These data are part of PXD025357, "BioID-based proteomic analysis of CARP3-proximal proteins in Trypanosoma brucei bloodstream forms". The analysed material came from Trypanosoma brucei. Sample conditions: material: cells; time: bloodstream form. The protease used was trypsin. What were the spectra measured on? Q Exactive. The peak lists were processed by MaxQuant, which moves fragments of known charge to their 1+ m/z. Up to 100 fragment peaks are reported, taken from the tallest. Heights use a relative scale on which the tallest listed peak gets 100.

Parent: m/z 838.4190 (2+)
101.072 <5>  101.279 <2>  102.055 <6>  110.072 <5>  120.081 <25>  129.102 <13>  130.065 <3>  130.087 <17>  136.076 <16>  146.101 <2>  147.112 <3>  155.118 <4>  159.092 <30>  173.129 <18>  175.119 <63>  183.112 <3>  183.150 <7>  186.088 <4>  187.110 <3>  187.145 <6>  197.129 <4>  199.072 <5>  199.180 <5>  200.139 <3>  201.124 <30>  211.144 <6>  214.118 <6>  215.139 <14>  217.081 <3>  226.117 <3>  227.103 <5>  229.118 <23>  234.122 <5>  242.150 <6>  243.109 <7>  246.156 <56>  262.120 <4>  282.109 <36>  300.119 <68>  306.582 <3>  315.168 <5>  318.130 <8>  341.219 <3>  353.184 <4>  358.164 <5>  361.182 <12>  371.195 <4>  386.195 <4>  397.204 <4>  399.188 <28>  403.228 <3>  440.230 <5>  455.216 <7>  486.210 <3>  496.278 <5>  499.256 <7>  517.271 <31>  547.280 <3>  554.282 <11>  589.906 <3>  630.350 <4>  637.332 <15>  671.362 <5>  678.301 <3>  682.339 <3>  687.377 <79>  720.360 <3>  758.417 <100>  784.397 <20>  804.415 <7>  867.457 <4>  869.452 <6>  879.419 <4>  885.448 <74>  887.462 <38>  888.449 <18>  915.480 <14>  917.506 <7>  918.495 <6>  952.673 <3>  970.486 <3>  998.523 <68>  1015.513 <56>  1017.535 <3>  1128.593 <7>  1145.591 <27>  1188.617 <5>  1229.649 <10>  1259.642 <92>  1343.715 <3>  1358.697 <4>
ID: DTTVNFLTFYIDAR
Certainty: 99%
Theoretical neutral mass: 1674.8253 Da
Mass error: -1.1 ppm
Bond coverage: 11 of 13
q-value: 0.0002
Species: Trypanosoma brucei
Measured neutral mass: 1674.823 Da
Order not fixed by the main ion series: D1-T2, Y10-I11
Fragment matches:
y10 1259.642
y7 885.448
b3-H2O 300.119
y8 998.523
y1 175.119
y2 246.156
internal TV 201.124
b4-H2O 399.188
y9 1145.591
Imm-F 120.081
internal ID 229.118
y6 784.397
internal TV-CO 173.129
Imm-Y 136.076
y5 637.332
internal LT 215.139
y3 361.182
b3 318.130
y9-NH3 1128.593
internal VN 214.118
internal LT-CO 187.145
b2-H2O 199.072
internal TVN 315.168
internal NF-CO 234.122
internal LT-H2O 197.129
internal NF 262.120
y11 1358.697
internal TV-H2O 183.112
b6 678.301
b2 217.081